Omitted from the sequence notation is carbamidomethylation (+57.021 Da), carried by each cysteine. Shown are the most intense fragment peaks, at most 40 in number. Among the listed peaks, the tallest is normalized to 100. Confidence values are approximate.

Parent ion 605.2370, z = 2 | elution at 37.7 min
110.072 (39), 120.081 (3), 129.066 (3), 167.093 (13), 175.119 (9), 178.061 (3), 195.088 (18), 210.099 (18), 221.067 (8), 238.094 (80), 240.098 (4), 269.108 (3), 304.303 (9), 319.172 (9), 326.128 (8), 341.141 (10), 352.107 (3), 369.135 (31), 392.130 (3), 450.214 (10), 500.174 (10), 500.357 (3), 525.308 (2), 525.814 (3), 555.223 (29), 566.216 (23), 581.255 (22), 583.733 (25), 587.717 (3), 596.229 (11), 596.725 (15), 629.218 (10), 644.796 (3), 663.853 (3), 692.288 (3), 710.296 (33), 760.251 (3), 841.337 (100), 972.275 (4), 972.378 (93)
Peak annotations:
- 110.072: imm(H)
- 175.119: y(1)
- 210.099: a(2)
- 238.094: b(2)
- 269.108: internal HM
- 319.172: y(3)
- 341.141: a(3)
- 369.135: b(3)
- 392.130: internal MME
- 450.214: y(4)
- 500.174: b(4)
- 555.223: y(9)++
- 581.255: y(5)
- 596.229: p-H2O++
- 596.725: p-NH3++
- 629.218: b(5)
- 692.288: y(6)-H2O
- 710.296: y(6)
- 760.251: b(6)
- 841.337: y(7)
- 972.378: y(8)
Proposed peptides:
#1 [+43.0058]-GHMMEMMGSR: 99%
Precursor error: +2.9 ppm
Backbone bonds with an ion: 8 of 9
Precursor neutral mass: 1208.459 Da
Order taken from the database: G8-S9

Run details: The sample was sourced from Homo sapiens. Fragmentation: HCD.